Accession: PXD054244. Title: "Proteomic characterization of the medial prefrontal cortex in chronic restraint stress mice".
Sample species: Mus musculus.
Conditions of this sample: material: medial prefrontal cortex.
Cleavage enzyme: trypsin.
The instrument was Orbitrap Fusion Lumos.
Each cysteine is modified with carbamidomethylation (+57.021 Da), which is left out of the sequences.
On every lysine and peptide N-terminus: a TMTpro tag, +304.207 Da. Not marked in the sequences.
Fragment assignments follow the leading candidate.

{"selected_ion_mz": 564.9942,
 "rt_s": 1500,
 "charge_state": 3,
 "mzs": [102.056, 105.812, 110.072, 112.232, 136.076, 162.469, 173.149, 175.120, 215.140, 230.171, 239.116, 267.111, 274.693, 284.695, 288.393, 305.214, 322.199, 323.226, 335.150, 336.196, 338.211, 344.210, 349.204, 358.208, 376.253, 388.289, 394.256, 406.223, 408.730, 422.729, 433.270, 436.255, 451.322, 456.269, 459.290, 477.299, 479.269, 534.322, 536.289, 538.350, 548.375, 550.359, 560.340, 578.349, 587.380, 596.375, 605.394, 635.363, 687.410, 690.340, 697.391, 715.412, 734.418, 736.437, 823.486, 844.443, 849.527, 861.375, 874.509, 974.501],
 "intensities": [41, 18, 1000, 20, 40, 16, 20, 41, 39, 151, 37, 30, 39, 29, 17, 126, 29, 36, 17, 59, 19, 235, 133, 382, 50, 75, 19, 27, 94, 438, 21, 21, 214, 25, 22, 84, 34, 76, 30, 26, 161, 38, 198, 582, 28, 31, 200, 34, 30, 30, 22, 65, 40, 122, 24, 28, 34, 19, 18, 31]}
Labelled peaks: y1 451.322 | y2 548.375 | y2(2+) 274.693 | y3 605.394 | y4 736.437 | y5 849.527 | b1 376.253 | b2 477.299 | b3 578.349 | b4 715.412 | b4(2+) 358.208 | b5 844.443 | b5(2+) 422.729 | b6(2+) 479.269 | b2-H2O 459.290 | b3-H2O 560.340 | b4-H2O 697.391 | b4-H2O(2+) 349.204 | a3 550.359 | a4 687.410 | internal TH 239.116 | internal HE 267.111 | immonium E 102.056 | immonium H 110.072 | intact tag 305.214
Hits: {"ATTHEIMGPK": "secure"}
Formula: C62[13C]14H127N15[15N]4O21S
Calculated mass: 1691.9526 Da
Bond coverage: 9 of 9
Source protein: Phosphatidylinositol-binding clathrin assembly protein (Picalm, Q7M6Y3)
Residues: 29-38
Protein's organism: Mus musculus
Stretches of unproven order: none